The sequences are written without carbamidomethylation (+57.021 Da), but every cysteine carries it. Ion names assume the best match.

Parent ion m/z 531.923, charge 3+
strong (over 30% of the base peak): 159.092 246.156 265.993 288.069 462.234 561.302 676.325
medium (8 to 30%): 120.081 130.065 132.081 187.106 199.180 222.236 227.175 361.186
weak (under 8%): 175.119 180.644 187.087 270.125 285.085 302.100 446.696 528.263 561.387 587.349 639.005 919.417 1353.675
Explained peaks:
  175.119 y(1)
  246.156 y(2)
  361.186 y(3)
  462.234 y(4)
  561.302 y(5)
  676.325 y(6)
  919.417 y(8)
  227.175 b(2)
  528.263 b(5)
  199.180 a(2)
  302.100 int ADD
  120.081 Imm-F
  159.092 Imm-W
Peptide call: ILADDFGWDVTDAR
How sure: 0.99
Modified residues: none
Formula: C71H104N18O24
Calculated monoisotopic mass: 1592.7471 Da
Matched intensity: 66%
Bonds covered: 9 of 13
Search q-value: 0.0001
From protein: Elongation factor 2 (BJF96_g2398, A0A2J8CTE7)
Protein positions: 619-632
Protein's organism: Verticillium dahliae
Neutral mass: 1592.747 Da
Residues the ladder does not order: A3-D5, G7-W8

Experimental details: The sample analysed here came from Verticillium dahliae JR2. Protein cleavage by trypsin. Data acquired on Q Exactive HF. Fragments with a clear isotope pattern were recalculated as singly charged ions.